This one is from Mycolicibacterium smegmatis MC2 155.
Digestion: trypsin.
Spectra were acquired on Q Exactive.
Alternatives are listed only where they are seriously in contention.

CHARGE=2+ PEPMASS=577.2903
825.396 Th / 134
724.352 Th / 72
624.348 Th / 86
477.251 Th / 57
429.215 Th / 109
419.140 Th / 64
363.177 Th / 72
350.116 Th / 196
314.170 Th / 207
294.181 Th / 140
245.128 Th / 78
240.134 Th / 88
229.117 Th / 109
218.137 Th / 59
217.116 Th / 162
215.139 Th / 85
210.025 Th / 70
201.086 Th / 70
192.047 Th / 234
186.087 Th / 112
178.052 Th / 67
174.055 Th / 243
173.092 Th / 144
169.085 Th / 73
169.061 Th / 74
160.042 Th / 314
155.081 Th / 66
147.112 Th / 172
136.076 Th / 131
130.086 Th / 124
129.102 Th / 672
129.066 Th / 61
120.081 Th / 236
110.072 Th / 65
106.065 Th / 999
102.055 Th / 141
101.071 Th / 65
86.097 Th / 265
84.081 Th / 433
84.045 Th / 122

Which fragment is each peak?
| m/z | ion |
|---|---|
| 147.112 | y1 |
| 294.181 | y2 |
| 724.352 | y6 |
| 825.396 | y7 |
| 477.251 | y8 2+ |
| 201.086 | b2 |
| 129.102 | y1-H2O |
| 130.086 | y1-NH3 |
| 173.092 | a2 |
| 419.140 | internal-TSDD |
| 84.045 | E-H2O immonium |
| 84.081 | K-NH3 immonium |
| 86.097 | L/I immonium |
| 102.055 | E immonium |
| 120.081 | F immonium |

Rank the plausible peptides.
AEKTSDDIFK
Probability correct: 0.99
Next best: nothing close